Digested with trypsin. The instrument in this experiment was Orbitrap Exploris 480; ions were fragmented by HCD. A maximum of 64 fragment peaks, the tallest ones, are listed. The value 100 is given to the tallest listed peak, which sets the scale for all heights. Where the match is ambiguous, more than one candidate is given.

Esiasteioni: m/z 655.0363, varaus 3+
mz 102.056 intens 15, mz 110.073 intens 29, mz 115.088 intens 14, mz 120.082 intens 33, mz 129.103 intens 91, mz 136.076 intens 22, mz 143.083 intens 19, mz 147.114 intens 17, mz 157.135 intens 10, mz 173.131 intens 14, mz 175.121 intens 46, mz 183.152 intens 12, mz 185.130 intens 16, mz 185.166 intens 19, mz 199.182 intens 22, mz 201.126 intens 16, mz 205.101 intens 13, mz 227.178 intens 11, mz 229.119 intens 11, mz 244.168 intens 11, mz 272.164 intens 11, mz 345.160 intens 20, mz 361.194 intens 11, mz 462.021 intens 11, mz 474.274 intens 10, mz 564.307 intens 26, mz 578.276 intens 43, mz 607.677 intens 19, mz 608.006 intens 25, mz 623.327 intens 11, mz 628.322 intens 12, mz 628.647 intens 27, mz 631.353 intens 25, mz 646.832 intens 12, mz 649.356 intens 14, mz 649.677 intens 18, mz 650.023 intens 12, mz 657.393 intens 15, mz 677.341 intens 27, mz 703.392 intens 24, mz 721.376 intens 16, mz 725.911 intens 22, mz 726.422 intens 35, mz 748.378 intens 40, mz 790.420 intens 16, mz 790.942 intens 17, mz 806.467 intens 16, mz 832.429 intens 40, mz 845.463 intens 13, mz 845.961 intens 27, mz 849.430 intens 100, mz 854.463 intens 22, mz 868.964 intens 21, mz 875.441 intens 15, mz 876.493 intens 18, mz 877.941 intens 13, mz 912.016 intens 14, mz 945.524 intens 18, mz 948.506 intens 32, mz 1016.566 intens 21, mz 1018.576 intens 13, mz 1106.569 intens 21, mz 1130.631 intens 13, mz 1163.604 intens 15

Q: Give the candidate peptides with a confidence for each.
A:
* AALQEHALLALEDKVWR | almost certain

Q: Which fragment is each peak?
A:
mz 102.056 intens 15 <imm(E)>, mz 110.073 intens 29 <imm(H)>, mz 115.088 intens 14 <a2>, mz 120.082 intens 33 <unknown>, mz 129.103 intens 91 <unknown>, mz 136.076 intens 22 <unknown>, mz 143.083 intens 19 <b2>, mz 147.114 intens 17 <unknown>, mz 157.135 intens 10 <unknown>, mz 173.131 intens 14 <unknown>, mz 175.121 intens 46 <y1>, mz 183.152 intens 12 <unknown>, mz 185.130 intens 16 <unknown>, mz 185.166 intens 19 <unknown>, mz 199.182 intens 22 <unknown>, mz 201.126 intens 16 <unknown>, mz 205.101 intens 13 <unknown>, mz 227.178 intens 11 <unknown>, mz 229.119 intens 11 <unknown>, mz 244.168 intens 11 <unknown>, mz 272.164 intens 11 <unknown>, mz 345.160 intens 20 <unknown>, mz 361.194 intens 11 <y2>, mz 462.021 intens 11 <unknown>, mz 474.274 intens 10 <b9++>, mz 564.307 intens 26 <unknown>, mz 578.276 intens 43 <unknown>, mz 607.677 intens 19 <y15+++>, mz 608.006 intens 25 <y15+++ isotope>, mz 623.327 intens 11 <unknown>, mz 628.322 intens 12 <unknown>, mz 628.647 intens 27 <unknown>, mz 631.353 intens 25 <y16+++>, mz 646.832 intens 12 <unknown>, mz 649.356 intens 14 <precursor-NH3+++>, mz 649.677 intens 18 <unknown>, mz 650.023 intens 12 <unknown>, mz 657.393 intens 15 <y11++>, mz 677.341 intens 27 <unknown>, mz 703.392 intens 24 <y5>, mz 721.376 intens 16 <b7>, mz 725.911 intens 22 <y12++>, mz 726.422 intens 35 <unknown>, mz 748.378 intens 40 <unknown>, mz 790.420 intens 16 <y13++>, mz 790.942 intens 17 <unknown>, mz 806.467 intens 16 <unknown>, mz 832.429 intens 40 <y6>, mz 845.463 intens 13 <y14-H2O++>, mz 845.961 intens 27 <y14-NH3++>, mz 849.430 intens 100 <unknown>, mz 854.463 intens 22 <y14++>, mz 868.964 intens 21 <unknown>, mz 875.441 intens 15 <unknown>, mz 876.493 intens 18 <unknown>, mz 877.941 intens 13 <unknown>, mz 912.016 intens 14 <unknown>, mz 945.524 intens 18 <y7>, mz 948.506 intens 32 <unknown>, mz 1016.566 intens 21 <y8>, mz 1018.576 intens 13 <b10>, mz 1106.569 intens 21 <unknown>, mz 1130.631 intens 13 <unknown>, mz 1163.604 intens 15 <unknown>
Likely co-fragmented peptide: FGGTVTAVSMGGAR, 2+, precursor 655.83. Ions: 205.101 -> b2 | 578.276 -> y6 | 677.341 -> y7 | 748.378 -> y8 | 849.430 -> y9 | 948.506 -> y10 | 1106.569 -> y12